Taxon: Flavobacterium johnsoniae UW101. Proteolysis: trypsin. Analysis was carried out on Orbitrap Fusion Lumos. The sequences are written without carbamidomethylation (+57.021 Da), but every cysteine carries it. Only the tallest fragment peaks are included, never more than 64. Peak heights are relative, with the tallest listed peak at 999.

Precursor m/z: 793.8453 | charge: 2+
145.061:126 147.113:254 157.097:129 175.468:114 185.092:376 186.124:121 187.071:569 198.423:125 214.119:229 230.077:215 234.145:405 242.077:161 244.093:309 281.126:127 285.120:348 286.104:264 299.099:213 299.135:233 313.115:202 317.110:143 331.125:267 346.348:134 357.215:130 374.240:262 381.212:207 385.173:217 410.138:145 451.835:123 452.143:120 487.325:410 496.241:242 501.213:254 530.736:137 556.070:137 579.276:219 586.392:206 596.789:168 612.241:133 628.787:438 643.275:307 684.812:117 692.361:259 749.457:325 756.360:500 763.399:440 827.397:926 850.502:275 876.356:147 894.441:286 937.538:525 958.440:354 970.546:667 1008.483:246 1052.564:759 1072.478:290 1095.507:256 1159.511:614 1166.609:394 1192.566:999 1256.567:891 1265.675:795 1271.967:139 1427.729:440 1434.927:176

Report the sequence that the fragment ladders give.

For the precursor at m/z 793.8453 in charge state 2+, the neutral mass is 1585.676 Da.

y series, reading in from the C-terminus, initial value water plus a proton (19.018):
y1 147.113: +128.095 = K
y2 234.145: +87.032 = S
y3 381.212: +147.067 = F
y4 496.241: +115.029 = D
y5 643.275: +147.034 = M(+15.99)
y6 756.360: +113.085 = L/I
y7 827.397: +71.037 = A
y8 958.440: +131.043 = M
y9 1072.478: +114.038 = N
y10 1159.511: +87.033 = S
y11 1256.567: +97.056 = P
Step from the last y ion to MH+: 330.12 = a gap that this step does not resolve

Beginning at a proton (1.007), read the b ions from the N-terminus:
b? 187.071: +186.064 = a gap that fits W, or A + D, or E + G (order open)
b? 244.093: +57.022 = G
b? 331.125: +87.032 = S

Sequence with mass gaps: [186.064]GSPSNMALM(ox)DFSK. I and L are not distinguished.

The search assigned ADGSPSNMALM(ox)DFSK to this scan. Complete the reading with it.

The gap of 186.064 is AD, calculated 186.064.
The whole peptide comes to 1585.675 Da, against 1585.676 measured.

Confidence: firm, 99%
Identified fragments: y1 at 147.11; b2 at 187.07; y2 at 234.15; b3 at 244.09; int PSN-H2O at 281.13; int PSN at 299.14; b4-H2O at 313.12; b4 at 331.13; y3 at 381.21; int M(ox)DF at 410.14; y4 at 496.24; int PSNMA at 501.21; y5-CH4SO at 579.28; y11-CH4SO++ at 596.79; y11++ at 628.79; y5 at 643.28; y6-CH4SO at 692.36; y6 at 756.36; y7-CH4SO at 763.40; y7 at 827.40; y8-CH4SO at 894.44; y8 at 958.44; y9-CH4SO at 1008.48; y9 at 1072.48; y10 at 1159.51; y11-CH4SO at 1192.57; y11 at 1256.57